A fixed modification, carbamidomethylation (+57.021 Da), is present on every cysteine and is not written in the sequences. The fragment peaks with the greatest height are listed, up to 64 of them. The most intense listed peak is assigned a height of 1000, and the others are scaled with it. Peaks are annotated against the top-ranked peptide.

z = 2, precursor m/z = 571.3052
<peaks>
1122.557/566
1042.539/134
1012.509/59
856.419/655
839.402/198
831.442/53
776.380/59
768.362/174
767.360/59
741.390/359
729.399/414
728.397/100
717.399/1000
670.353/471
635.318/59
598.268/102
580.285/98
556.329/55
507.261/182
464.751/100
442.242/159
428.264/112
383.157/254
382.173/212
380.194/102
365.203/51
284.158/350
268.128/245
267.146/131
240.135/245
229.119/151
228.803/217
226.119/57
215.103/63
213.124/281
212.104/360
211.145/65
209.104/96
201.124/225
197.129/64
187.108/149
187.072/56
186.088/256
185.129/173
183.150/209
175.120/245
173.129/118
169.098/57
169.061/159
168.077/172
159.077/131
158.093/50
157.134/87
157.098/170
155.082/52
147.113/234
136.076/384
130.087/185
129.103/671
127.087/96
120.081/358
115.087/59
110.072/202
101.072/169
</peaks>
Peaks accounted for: y_6 717.399; a_2 129.103; internal GGP 212.104; y_1 147.113; y_1-NH3 130.087; y_4 507.261; b_2 157.098; y_10 1042.539; y_8++ 464.751; y_7 831.442
Likeliest peptide: VGGPNPLSCLK (high, 99%)
Modifications: only the fixed ones
Chemical formula: C49H84N14O15S
Monoisotopic mass: 1140.5961 Da
Precursor mass error: -0.2 ppm
Explained intensity: 24%
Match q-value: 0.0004
From protein: rRNA-processing protein UTP23 homolog (Utp23, Q9CX11)
Precursor neutral mass: 1140.596 Da
Order taken from the database: P6-L7, S8-L10

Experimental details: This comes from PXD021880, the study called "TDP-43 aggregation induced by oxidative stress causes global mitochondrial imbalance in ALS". The sample comes from Mus musculus. Proteins were digested with trypsin. Acquisition was done on Q Exactive HF. These are deconvoluted peaks, so an ion of higher charge, the precursor included, can appear at its 1+ m/z.